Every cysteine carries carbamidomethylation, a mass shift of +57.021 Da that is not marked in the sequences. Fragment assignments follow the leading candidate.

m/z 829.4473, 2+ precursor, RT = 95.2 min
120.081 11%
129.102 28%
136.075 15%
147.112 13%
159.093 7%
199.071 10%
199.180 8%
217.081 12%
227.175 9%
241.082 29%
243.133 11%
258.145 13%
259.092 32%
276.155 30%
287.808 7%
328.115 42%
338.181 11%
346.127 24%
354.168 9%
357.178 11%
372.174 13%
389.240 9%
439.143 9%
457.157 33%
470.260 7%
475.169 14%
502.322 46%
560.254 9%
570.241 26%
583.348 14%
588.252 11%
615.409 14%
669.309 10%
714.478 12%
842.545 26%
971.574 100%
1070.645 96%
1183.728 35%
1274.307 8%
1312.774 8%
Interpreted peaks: 147.112 [y1 +K], 276.155 [y2 +E], 389.240 [y3 +I], 502.322 [y4 +L], 615.409 [y5 +I], 714.478 [y6 +V], 842.545 [y7 +Q], 971.574 [y8 +E], 1070.645 [y9 +V], 1183.728 [y10 +L], 1312.774 [y11 +E], 217.081 [b2 +ES], 346.127 [b3 +E], 475.169 [b4 +E], 588.252 [b5 +L], 129.102 [y1-H2O], 258.145 [y2-H2O], 199.071 [b2-H2O], 328.115 [b3-H2O], 457.157 [b4-H2O], 570.241 [b5-H2O], 669.309 [b6-H2O], 560.254 [a5], 199.180 [int. IL-CO], 227.175 [int. IL], 241.082 [int. EE-H2O], 243.133 [int. EL], 259.092 [int. EE], 354.168 [int. EEL-H2O], 357.178 [int. VEQ], 372.174 [int. EEL], 470.260 [int. LVEQ]
Ranking:
  ESEELVEQVILIEK (prob. 99%)
Elemental formula: C73H124N16O27 | Precursor error: -1.3 ppm | Share of listed intensity explained: 90% | Bonds covered: 12 of 13 | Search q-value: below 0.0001 | Observed mass: 1656.880 Da

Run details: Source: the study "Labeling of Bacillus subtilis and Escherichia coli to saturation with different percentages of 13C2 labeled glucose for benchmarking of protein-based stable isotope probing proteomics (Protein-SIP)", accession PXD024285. Species in the dataset: Escherichia coli and Bacillus subtilis subsp. subtilis 6051-HGW. Experimental condition: strain: ATCC 6051; material: cells; medium: Bacillus minimal medium with glucose; treatment: glucose-2-13C labeling; dose: 0% 13C2 glucose (natural abundance). Proteolysis: trypsin. These are HCD spectra acquired on Q Exactive Plus.